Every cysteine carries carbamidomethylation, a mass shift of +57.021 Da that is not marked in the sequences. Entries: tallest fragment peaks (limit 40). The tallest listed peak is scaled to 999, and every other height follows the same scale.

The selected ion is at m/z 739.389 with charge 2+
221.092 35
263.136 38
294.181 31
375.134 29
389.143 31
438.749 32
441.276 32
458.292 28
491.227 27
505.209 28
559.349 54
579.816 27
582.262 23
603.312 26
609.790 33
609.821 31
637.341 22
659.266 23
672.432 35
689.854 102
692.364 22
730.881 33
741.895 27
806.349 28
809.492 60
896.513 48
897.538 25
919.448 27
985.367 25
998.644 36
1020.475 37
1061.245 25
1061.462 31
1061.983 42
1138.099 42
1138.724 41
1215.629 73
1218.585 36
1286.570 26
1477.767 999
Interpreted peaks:
ion	m/z
y4	458.292
y5	559.349
y6	672.432
y7	809.492
y8	896.513
y10++	579.816
y11	1215.629
y12++	689.854
b2	263.136
b5	582.262
b7	806.349
b8	919.448
b9	1020.475
b11	1218.585
b11++	609.790
y4-NH3	441.276
parent-NH3++	730.881
parent	1477.767
Candidate: VYGDFSHLTPTIK
Reliability: firm, 99%
Other possibilities: none found
Mods: none; Theoretical neutral mass: 1476.7613 Da; Bonds covered: 9 of 12; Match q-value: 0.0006; Species: Flavobacterium johnsoniae; Cleavage: one end was not made by the enzyme; Order taken from the database: D4-F5, P10-T11, I12-K13

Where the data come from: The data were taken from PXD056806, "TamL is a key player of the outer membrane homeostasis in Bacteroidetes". The sample was obtained from Flavobacterium johnsoniae. The proteins underwent trypsin digestion. Instrument = timsTOF Pro.